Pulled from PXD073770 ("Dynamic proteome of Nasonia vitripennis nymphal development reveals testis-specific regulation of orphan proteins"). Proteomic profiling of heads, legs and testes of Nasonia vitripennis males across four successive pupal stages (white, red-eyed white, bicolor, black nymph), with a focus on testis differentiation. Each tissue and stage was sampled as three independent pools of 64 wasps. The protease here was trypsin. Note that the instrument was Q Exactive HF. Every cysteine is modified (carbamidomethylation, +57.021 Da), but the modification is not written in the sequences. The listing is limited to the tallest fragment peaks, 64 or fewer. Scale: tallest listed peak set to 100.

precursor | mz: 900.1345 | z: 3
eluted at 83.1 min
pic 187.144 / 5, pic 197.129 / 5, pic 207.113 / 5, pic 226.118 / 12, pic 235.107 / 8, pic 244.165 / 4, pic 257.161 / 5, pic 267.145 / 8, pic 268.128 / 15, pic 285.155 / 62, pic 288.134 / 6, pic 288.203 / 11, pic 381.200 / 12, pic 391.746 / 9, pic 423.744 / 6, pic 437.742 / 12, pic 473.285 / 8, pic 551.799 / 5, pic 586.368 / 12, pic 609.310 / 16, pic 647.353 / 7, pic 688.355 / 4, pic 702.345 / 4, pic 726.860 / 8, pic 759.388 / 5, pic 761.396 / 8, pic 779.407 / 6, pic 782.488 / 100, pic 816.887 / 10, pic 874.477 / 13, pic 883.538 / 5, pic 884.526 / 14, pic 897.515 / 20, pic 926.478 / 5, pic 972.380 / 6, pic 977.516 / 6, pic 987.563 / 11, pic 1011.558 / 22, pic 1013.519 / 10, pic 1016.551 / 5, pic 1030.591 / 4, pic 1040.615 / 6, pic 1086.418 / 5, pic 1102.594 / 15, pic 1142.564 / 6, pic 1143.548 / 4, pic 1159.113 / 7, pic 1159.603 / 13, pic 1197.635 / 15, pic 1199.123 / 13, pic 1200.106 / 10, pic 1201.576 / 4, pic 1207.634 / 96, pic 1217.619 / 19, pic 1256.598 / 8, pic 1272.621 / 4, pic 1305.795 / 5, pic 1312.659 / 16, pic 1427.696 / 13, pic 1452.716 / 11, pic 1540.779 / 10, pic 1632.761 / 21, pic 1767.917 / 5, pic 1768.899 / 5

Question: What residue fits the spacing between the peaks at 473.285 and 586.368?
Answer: With a residue mass of 113.084, leucine or isoleucine (L/I) matches the gap of 113.083.

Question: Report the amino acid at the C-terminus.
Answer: R, arginine.

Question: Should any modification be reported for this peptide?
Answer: No.

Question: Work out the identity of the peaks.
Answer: 288.20 y2, 473.29 y4, 586.37 y5, 782.49 y7, 391.75 y7^2, 897.52 y8, 1011.56 y9, 1197.64 y10, 1312.66 y11, 1427.70 y12, 1540.78 y13, 1767.92 y15, 1159.11 y20^2, 1207.63 y21^2, 285.16 b3, 1199.12 y21-NH3^2, 267.15 b3-H2O, 268.13 b3-NH3, 257.16 a3, 197.13 internal-PV, 647.35 internal-PPITTH

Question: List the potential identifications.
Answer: NGLPPITTHNIIDDWNDPVLNAIR
P(correct): 99%